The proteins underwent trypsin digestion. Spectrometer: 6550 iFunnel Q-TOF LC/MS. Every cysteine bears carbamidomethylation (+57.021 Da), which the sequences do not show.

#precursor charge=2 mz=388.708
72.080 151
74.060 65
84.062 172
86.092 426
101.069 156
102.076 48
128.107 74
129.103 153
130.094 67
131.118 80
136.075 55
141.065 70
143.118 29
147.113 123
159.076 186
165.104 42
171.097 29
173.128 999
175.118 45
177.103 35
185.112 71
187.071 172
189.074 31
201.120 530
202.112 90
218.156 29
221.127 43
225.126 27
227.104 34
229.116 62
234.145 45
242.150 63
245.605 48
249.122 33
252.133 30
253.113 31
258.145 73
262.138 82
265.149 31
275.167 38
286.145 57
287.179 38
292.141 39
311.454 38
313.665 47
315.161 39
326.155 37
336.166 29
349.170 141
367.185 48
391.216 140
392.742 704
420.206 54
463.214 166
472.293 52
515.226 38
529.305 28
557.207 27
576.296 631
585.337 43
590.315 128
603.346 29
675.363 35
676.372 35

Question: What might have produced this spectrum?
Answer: TVINSDK - high, 99%

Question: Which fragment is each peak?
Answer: 173.128 (a_2); 576.296 (y_5); 201.120 (b_2); 463.214 (y_4); 129.103 (y_1-H2O); 72.080 (Imm-V); 349.170 (y_3); 147.113 (y_1); 262.138 (y_2); 74.060 (a_1); 675.363 (y_6)

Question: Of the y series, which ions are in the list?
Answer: y1, y2, y3, y4, y5 and y6.

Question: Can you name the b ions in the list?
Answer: b2.

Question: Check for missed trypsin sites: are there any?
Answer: No missed sites.